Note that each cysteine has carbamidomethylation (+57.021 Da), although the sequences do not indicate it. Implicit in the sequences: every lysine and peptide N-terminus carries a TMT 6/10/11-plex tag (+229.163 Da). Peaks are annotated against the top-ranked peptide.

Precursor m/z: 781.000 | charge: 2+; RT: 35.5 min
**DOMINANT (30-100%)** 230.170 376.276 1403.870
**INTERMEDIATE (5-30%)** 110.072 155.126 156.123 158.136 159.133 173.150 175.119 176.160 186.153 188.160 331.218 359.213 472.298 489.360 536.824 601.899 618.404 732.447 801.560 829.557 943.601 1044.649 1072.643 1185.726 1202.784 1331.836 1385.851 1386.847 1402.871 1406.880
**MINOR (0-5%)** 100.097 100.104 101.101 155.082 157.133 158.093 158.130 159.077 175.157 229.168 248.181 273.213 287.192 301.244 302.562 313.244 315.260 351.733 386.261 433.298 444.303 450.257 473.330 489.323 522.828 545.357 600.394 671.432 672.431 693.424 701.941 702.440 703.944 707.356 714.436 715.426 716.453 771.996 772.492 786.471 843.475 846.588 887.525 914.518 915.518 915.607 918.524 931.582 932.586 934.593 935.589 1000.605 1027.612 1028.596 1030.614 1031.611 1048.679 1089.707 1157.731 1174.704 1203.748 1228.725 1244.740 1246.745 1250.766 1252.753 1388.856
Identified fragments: 376.276 is y1 +K, 489.360 is y2 +I, 618.404 is y3 +E, 732.447 is y4 +N, 1089.707 is y5 +K, 545.357 is y5 2+, 1202.784 is y6 +L, 601.899 is y6 2+, 359.213 is b1 +E, 472.298 is b2 +L, 829.557 is b3 +K, 943.601 is b4 +N, 1072.643 is b5 +E, 536.824 is b5 2+, 1185.726 is b6 +I, 600.394 is y3-H2O, 714.436 is y4-H2O, 715.426 is y4-NH3, 331.218 is a1, 444.303 is a2, 801.560 is a3, 915.607 is a4, 1044.649 is a5, 1157.731 is a6, 771.996 is precursor-H2O 2+, 772.492 is precursor-NH3 2+, 230.170 is intact tag
Hits:
- ELKNEIK 99%
Chemical formula: C62[13C]12H128N13[15N]3O19
Theoretical neutral mass: 1559.9855 Da
Bond coverage: 6 of 6
Protein: General vesicular transport factor p115 (Uso1, Q9Z1Z0)
Protein positions: 859-865
Protein's organism: Mus musculus
Precursor neutral mass: 1559.985 Da
Order taken from the database: none

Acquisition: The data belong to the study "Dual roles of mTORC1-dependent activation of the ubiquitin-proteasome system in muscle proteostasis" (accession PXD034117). Organism: Mus musculus. Conditions of this sample: material: skeletal muscle. Proteolytic enzyme: trypsin. The mass spectrometer used for acquisition was Q Exactive HF.